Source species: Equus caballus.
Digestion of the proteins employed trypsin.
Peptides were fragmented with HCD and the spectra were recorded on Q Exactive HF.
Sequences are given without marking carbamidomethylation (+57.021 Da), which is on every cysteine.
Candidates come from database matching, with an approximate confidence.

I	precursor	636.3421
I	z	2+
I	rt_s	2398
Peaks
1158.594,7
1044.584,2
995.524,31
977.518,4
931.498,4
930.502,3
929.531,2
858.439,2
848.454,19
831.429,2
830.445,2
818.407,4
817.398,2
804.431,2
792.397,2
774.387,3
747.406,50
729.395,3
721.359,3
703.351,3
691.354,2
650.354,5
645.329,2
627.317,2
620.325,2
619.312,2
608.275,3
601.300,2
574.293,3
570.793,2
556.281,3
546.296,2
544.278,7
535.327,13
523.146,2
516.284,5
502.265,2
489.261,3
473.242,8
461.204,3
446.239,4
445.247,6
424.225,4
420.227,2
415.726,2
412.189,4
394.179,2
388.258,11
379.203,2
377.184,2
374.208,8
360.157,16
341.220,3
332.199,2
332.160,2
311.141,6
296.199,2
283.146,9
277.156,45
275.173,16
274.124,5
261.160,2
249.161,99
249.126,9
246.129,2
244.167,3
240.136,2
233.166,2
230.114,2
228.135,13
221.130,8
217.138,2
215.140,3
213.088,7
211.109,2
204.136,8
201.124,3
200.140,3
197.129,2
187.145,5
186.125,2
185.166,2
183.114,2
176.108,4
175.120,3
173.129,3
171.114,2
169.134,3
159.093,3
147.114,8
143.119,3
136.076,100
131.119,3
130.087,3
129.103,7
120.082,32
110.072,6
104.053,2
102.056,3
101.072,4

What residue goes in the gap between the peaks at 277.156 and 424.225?
Observed difference: 147.069. Matching residue: phenylalanine (F). Residue mass: 147.068.

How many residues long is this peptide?
11 residues.

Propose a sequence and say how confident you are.
IYFTPDFLAGK, probability 99%

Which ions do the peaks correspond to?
{"y1": 147.11, "y2": 204.14, "y3": 275.17, "y4": 388.26, "y5": 535.33, "y6": 650.35, "y7": 747.41, "y7(2+)": 374.21, "y8": 848.45, "y9": 995.52, "y10": 1158.59, "b2": 277.16, "b3": 424.23, "y1-H2O": 129.10, "y1-NH3": 130.09, "y2-H2O": 186.13, "y7-H2O": 729.40, "y8-H2O": 830.45, "y8-NH3": 831.43, "y8-H2O(2+)": 415.73, "y9-H2O": 977.52, "y9-H2O(2+)": 489.26, "y10-H2O(2+)": 570.79, "a2": 249.16, "int PD": 213.09, "int FT-CO": 221.13, "int FL-CO": 233.17, "int FT": 249.13, "int FL": 261.16, "int YF-CO": 283.15, "int YF": 311.14, "int FLA": 332.20, "int PDF": 360.16, "int YFT-H2O": 394.18, "int YFT": 412.19, "int FTPD": 461.20, "int PDFL": 473.24, "int PDFLA": 544.28, "int PDFLAG": 601.30, "imm(F)": 120.08, "imm(Y)": 136.08}

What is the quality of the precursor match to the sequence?
The expected m/z is 636.3372, making the error +7.8 ppm.

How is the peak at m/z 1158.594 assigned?
Ion y10 is the peak at m/z 1158.594: the last 10 residues (YFTPDFLAGK), charge 1+.

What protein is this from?
Calcium-activated chloride channel regulator 1 (CLCA1, Q2TU62), residues 132 to 142; the same sequence is also encoded elsewhere (other genes: 1).